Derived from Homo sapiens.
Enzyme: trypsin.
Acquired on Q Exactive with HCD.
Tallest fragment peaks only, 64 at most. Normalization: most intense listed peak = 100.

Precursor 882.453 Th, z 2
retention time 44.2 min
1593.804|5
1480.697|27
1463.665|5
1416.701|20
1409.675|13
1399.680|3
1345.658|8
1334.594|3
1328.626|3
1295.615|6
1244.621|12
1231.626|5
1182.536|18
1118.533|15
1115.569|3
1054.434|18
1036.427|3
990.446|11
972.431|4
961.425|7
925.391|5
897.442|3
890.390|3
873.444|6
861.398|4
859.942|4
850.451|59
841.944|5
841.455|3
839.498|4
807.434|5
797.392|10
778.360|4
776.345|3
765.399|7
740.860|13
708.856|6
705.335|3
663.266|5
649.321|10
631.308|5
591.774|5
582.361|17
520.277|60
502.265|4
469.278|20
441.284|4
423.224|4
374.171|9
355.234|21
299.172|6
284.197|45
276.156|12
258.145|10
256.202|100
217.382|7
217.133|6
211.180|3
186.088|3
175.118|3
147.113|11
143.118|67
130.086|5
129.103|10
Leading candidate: [+57.0215]-LLANLKEM[+15.9949]EEPFEK
Assignment confidence: 85%
Also possible: something unlisted, probability 15%
Formula: C78H126N18O26S
Backbone bonds with an ion: 13 of 13
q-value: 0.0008
Source protein: Adenylosuccinate lyase (ADSL, P30566)
Location: 271-284
Neutral mass: 1762.891 Da
Residues whose order the peaks leave open: none
Peak identities:
147.11 → y1 +K
276.16 → y2 +E
423.22 → y3 +F
520.28 → y4 +P
649.32 → y5 +E
778.36 → y6 +E
925.39 → y7 +M[+15.9949]
1054.43 → y8 +E
1182.54 → y9 +K
591.77 → y9++
1295.62 → y10 +L
1409.68 → y11 +N
705.34 → y11++
1480.70 → y12 +A
740.86 → y12++
797.39 → y13++ +L
284.20 → b2 +[+57.0215]-LL
355.23 → b3 +A
469.28 → b4 +N
582.36 → b5 +L
839.50 → b7 +KE
1115.57 → b9 +M[+15.9949]E
1244.62 → b10 +E
129.10 → y1-H2O
130.09 → y1-NH3
258.15 → y2-H2O
502.27 → y4-H2O
631.31 → y5-H2O
861.40 → y7-CH4SO
990.45 → y8-CH4SO
1036.43 → y8-H2O
1118.53 → y9-CH4SO
1231.63 → y10-CH4SO
1345.66 → y11-CH4SO
1416.70 → y12-CH4SO
1463.67 → y12-NH3
708.86 → y12-CH4SO++
765.40 → y13-CH4SO++
143.12 → a1
256.20 → a2
441.28 → a4
850.45 → parent-CH4SO++
873.44 → parent-H2O++
186.09 → internal-AN
299.17 → internal-LAN
374.17 → internal-EPF